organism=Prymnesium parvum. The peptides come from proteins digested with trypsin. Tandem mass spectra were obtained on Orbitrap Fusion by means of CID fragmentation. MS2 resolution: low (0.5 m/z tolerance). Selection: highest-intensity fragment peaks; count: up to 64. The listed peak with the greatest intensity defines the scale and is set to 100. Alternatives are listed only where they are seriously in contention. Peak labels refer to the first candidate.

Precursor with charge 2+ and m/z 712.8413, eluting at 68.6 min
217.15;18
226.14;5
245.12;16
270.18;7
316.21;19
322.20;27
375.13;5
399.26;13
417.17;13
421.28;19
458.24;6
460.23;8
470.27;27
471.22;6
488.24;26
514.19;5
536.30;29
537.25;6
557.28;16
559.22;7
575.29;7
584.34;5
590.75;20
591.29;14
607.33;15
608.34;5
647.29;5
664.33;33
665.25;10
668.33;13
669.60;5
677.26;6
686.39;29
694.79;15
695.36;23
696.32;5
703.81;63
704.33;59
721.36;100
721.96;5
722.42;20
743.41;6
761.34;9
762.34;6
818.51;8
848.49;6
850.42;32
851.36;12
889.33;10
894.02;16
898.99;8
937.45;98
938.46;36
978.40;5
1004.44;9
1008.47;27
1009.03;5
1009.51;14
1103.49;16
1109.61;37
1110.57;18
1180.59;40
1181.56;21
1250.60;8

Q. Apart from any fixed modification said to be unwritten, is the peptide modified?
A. No modifications to list.

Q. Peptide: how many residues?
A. The peptide is 14 residues long.

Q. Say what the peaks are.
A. 721.36 y7, 937.45 y9, 703.81 parent-H2O^2, 1180.59 y12, 1109.61 y11, 938.46 y9+i, 664.33 y6, 850.42 y8, 686.39 b7-H2O, 536.30 y4, 470.27 b5-H2O, 322.20 y2, 1008.47 y10, 488.24 b5, 1181.56 y12+i, 590.75 y12^2, 316.21 b3, 421.28 y3, 1110.57 y11+i, 217.15 a2, 557.28 b6-H2O, 1103.49 b12, 245.12 b2, 607.33 y5, 399.26 b4-H2O, 417.17 b4, 851.36 y8+i, 665.25 y6+i, 889.33 b10, 1004.44 b11, 761.34 b8, 1250.60 b13, 460.23 a5, 818.51 b9, 575.29 b6, 743.41 b8-H2O, 537.25 y4+i, 762.34 b8+i, 608.34 y5+i

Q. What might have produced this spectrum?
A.
1) MIATASEGGADVFR | near certain

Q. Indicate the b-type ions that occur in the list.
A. b2, b3, b4, b5, b6, b8, b9, b10, b11, b12 and b13.